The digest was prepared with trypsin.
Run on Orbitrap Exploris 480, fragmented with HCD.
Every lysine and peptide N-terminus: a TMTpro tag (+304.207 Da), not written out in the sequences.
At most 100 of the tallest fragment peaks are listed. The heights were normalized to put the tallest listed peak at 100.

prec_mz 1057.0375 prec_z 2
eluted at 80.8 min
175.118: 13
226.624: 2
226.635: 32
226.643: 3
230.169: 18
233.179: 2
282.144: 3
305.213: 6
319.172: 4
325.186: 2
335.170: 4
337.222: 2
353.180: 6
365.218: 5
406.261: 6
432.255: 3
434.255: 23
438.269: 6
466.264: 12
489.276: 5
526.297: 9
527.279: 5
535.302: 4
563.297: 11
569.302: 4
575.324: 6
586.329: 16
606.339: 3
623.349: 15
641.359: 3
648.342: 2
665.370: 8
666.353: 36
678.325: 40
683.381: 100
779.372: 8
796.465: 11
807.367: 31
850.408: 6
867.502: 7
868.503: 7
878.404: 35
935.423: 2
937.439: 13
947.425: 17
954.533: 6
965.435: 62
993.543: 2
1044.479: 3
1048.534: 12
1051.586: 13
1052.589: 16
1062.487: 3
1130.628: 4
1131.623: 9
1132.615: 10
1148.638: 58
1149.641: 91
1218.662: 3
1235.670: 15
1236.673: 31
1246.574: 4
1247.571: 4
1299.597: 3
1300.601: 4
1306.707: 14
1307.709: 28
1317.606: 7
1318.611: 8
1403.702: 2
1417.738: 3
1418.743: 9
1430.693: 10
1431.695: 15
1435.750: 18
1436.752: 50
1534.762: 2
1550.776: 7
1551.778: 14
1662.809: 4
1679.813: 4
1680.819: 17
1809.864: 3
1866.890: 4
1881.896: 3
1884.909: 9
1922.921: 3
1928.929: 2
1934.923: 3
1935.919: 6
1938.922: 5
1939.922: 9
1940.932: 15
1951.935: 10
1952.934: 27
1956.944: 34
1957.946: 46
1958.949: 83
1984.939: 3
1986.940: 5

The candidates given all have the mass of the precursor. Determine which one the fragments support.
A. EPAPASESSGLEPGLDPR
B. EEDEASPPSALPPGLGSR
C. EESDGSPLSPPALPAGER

Option B, EEDEASPPSALPPGLGSR. Totals of matched b and y ions: 3 for A, 27 for B and 5 for C.

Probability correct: 99%
Interpreted peaks: y1 at 175.118, y3 at 319.172, y4 at 432.255, y5 at 489.276, y6 at 586.329, y7 at 683.381, y8 at 796.465, y9 at 867.502, y10 at 954.533, y11 at 1051.586, y11++ at 526.297, y12 at 1148.638, y13 at 1235.670, y14 at 1306.707, y15 at 1435.750, y16 at 1550.776, y17 at 1679.813, b1 at 434.255, b2 at 563.297, b3 at 678.325, b4 at 807.367, b5 at 878.404, b6 at 965.435, b7 at 1062.487, b9 at 1246.574, b10 at 1317.606, b11 at 1430.693, y6-NH3 at 569.302, y7-H2O at 665.370, y7-NH3 at 666.353, y12-H2O at 1130.628, y15-H2O at 1417.738, b6-H2O at 947.425, b7-H2O at 1044.479, b10-H2O at 1299.597, a1 at 406.261, a2 at 535.302, a4 at 779.372, a5 at 850.408, a6 at 937.439, SPP internal at 282.144, PGLG internal at 325.186, ASPP internal at 353.180, LPPG internal at 365.218, PPSAL internal at 466.264, intact tag at 305.213, y9 iso1 at 868.503, y11 iso1 at 1052.589, b9 iso1 at 1247.571, b10-H2O iso1 at 1300.601, b10 iso1 at 1318.611, b11 iso1 at 1431.695